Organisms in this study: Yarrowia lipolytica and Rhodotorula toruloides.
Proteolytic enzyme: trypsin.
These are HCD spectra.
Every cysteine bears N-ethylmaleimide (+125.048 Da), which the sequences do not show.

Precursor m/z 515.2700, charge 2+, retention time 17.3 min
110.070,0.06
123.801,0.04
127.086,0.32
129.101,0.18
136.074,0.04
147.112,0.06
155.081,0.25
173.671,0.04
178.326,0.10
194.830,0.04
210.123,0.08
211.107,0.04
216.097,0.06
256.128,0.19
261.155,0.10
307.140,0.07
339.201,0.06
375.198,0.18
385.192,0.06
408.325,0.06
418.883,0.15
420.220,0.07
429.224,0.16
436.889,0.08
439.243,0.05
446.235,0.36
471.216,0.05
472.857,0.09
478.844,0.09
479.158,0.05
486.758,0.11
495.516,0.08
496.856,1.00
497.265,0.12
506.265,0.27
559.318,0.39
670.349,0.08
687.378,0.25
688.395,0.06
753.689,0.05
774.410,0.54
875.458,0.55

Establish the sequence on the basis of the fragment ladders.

The precursor ion at m/z 515.2700 carries charge 2+, so its neutral mass is 1028.525 Da.

The y series goes from the C-terminus, and its starting value is water plus a proton (19.018):
y1 147.112: +128.094 = K
y2 261.155: +114.043 = N
y3 375.198: +114.043 = N
y4 446.235: +71.037 = A
y5 559.318: +113.083 = L/I
y6 687.378: +128.060 = Q
y7 774.410: +87.032 = S
y8 875.458: +101.048 = T
From: last y ion; to: whole peptide (MH+); difference: 154.07 = tentatively G + P, order unknown

b series, N-terminal residue first, counted from a proton (1.007):
b2 155.081: +154.074 = tentatively G + P, order unknown
b3 256.128: +101.047 = T
b5 471.216: +215.088 = tentatively N + T, or Q + S, order unknown

That gives <gap 154.074>TSQLANNK; these steps do not settle the rest. Leu and Ile weigh the same, so both are written L.

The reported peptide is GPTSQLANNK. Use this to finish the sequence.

GP weighs 154.074, for the gap of 154.074.
Peptide mass: 1028.525 Da (calculated).

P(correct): 0.99
Peak assignments:
875.458	y_8
774.410	y_7
559.318	y_5
446.235	y_4
127.086	a_2
506.265	precursor-18^2+
687.378	y_6
155.081	b_2
256.128	b_3
375.198	y_3
129.101	y_1-18
429.224	y_8-18^2+
486.758	y_9^2+
261.155	y_2
670.349	y_6-17
216.097	SQ internal
147.112	y_1
471.216	b_5